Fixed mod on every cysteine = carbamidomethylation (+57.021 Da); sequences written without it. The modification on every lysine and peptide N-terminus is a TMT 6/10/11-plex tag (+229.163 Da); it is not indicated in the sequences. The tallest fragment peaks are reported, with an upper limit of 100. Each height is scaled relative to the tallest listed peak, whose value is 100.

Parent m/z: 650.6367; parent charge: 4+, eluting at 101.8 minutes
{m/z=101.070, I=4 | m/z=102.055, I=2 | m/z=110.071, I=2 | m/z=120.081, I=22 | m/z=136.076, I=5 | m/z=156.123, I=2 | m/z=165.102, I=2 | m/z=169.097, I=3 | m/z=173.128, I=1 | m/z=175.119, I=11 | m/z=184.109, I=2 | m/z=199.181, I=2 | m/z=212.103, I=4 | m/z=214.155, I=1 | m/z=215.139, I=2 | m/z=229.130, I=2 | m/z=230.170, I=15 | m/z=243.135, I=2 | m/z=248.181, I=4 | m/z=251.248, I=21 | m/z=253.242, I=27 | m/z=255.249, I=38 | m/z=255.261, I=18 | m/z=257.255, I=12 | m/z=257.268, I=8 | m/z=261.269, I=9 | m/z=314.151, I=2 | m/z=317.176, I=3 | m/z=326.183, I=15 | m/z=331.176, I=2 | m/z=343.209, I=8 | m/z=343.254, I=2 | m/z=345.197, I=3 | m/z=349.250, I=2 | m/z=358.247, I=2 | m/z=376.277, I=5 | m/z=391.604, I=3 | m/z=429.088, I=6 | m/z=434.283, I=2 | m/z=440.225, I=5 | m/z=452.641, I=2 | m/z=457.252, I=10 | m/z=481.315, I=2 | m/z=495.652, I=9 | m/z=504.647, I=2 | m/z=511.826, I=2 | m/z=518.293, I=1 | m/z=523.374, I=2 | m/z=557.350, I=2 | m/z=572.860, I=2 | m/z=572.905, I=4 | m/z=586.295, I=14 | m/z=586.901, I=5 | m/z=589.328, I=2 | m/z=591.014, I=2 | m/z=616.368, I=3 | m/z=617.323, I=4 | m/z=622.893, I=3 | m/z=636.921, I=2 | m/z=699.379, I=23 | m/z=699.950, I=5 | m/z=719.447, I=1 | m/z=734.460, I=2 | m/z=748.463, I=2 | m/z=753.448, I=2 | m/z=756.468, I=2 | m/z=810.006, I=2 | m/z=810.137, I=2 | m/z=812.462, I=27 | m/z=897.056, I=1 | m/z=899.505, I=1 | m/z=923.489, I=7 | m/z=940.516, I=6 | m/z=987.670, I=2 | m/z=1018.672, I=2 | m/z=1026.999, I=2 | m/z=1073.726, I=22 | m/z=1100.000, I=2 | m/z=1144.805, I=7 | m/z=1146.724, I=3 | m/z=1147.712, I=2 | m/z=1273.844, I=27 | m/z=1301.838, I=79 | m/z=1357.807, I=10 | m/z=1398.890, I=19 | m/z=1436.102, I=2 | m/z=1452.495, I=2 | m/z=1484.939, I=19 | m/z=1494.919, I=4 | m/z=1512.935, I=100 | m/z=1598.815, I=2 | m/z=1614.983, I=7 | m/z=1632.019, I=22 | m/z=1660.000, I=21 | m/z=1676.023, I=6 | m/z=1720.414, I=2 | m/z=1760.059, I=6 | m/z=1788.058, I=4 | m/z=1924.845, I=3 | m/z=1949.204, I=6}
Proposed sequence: KKEVEPNFQLLENPAR
Chance of being right: 99%
Modified residues: only the fixed ones
Calculated monoisotopic mass: 2598.5102 Da
Intensity explained: 61%
Backbone bonds with an ion: 12 of 15
Protein: 26S proteasome non-ATPase regulatory subunit 1 (A0A3Q2E1T3)
Protein positions: 884-899
Species: Cyprinodon variegatus
Order taken from the database: K1-E3, P14-A15
Peaks accounted for: 101.070 [Q immonium], 102.055 [E immonium], 120.081 [F immonium], 169.097 [int. PA], 175.119 [y1], 184.109 [int. PN-CO], 212.103 [int. PN], 215.139 [int. LE-CO], 229.130 [y4++], 230.170 [whole tag], 243.135 [int. LE], 326.183 [y3-NH3], 343.209 [y3], 391.604 [b4+++], 440.225 [y4-NH3], 457.252 [y4], 586.295 [y5], 586.901 [b4++], 699.379 [y6], 699.950 [b6++], 748.463 [b7-NH3++], 812.462 [y7], 923.489 [y8-NH3], 940.516 [y8], 1073.726 [b3], 1273.844 [a5], 1301.838 [b5], 1398.890 [b6], 1484.939 [a7], 1494.919 [b7-H2O], 1512.935 [b7], 1660.000 [b8], 1760.059 [a9], 1788.058 [b9]

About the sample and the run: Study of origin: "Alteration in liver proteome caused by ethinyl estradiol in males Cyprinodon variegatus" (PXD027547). The sample is from Cyprinodon variegatus. The sample: run type: fraction series; material: liver; sex: male; TMT mix: 5 ethinyl estradiol 100 ng/L pools and 5 solvent control (DMSO) pools; time: 7 days exposure. Proteolysis was carried out with trypsin. Instrument = LTQ Orbitrap Elite.